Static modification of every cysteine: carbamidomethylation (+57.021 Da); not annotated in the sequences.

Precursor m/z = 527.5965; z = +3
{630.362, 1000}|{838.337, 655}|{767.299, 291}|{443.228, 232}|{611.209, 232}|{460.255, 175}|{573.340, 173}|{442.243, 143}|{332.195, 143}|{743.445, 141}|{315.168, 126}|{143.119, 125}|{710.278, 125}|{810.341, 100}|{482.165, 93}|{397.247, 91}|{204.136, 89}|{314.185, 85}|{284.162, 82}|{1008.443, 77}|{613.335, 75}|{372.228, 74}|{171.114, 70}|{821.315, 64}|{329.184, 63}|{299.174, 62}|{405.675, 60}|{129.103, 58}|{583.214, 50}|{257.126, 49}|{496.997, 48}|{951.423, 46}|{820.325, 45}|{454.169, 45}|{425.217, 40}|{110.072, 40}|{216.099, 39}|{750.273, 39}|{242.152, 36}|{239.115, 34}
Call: DNDHEVGALGLQQGK
Probability: 0.99
Also possible: none
PTMs: none
Molecular formula: C65H105N21O25
Calculated monoisotopic mass: 1579.7590 Da
Intensity explained: 91%
Protein: Myosin light chain kinase 3 (MYLK3, Q32MK0)
Organism: Homo sapiens
Neutral mass: 1579.768 Da
Stretches of unproven order: D1-H4, G14-K15
Fragment matches:
y6 630.362
b8 838.337
b7 767.299
y4-NH3 443.228
b5 611.209
y4 460.255
y5 573.340
y4-H2O 442.243
y3 332.195
y7 743.445
y3-NH3 315.168
internal LG-CO 143.119
b6 710.278
a8 810.341
b4 482.165
y2 204.136
y3-H2O 314.185
b10 1008.443
y6-NH3 613.335
y7++ 372.228
internal LG 171.114
b8-NH3 821.315
internal GLQ 299.174
y1-H2O 129.103
a5 583.214
internal QQ 257.126
b9 951.423
b8-H2O 820.325
a4 454.169
imm H 110.072
b7-NH3 750.273
internal LQ 242.152

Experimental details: The sample material stems from Homo sapiens. The fragments were produced by HCD.